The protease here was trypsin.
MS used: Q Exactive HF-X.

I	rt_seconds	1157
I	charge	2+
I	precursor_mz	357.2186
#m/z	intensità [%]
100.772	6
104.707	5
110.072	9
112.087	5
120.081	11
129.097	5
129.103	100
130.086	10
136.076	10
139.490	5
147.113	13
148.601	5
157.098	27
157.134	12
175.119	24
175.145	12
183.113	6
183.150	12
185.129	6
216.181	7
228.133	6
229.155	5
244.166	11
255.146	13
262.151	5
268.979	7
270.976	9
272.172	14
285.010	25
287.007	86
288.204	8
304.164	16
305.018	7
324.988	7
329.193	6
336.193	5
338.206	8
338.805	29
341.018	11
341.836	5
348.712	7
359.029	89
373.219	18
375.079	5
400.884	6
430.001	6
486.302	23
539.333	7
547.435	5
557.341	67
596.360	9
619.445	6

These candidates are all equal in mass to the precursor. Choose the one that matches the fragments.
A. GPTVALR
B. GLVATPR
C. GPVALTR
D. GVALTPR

The answer is D, GVALTPR.

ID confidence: 98%
Fragment annotation: imm. R-17 (112.087); a2 (129.103); b2 (157.098); y1 (175.119); b3 (228.133); y2-17 (255.146); y2 (272.172); y3 (373.219); y4 (486.302); y5-18 (539.333); y5 (557.341)